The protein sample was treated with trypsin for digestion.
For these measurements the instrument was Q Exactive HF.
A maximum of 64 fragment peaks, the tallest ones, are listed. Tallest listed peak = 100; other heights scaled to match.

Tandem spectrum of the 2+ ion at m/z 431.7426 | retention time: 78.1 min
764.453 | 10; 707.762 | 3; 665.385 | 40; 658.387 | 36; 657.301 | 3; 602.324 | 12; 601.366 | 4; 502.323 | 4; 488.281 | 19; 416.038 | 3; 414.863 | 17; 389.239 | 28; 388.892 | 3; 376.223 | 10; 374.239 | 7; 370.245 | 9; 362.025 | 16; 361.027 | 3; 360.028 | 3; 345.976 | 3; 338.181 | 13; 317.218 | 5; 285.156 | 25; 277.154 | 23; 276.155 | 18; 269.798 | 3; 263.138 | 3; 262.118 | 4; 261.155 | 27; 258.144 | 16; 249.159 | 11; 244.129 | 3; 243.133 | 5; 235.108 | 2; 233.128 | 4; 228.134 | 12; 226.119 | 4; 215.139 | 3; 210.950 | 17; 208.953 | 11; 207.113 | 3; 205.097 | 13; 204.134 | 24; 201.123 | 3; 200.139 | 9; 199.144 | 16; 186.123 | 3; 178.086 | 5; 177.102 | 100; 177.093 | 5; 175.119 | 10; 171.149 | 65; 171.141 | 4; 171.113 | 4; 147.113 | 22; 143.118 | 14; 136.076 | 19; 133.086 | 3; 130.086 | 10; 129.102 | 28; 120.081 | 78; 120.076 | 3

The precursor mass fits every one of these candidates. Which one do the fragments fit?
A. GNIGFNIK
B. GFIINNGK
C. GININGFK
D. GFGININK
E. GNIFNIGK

Option D, GFGININK. Matched b and y ions stand at 4 for A, 4 for B, 4 for C, 9 for D and 4 for E.

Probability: 99%
Peak assignments:
- imm F, 120.081
- y1-H2O, 129.102
- y1-NH3, 130.086
- y1, 147.113
- a2, 177.102
- b2, 205.097
- y2-NH3, 244.129
- y2, 261.155
- b3, 262.118
- internal-GIN, 285.156
- y3, 374.239
- y4, 488.281
- y5, 601.366
- b6, 602.324
- y6, 658.387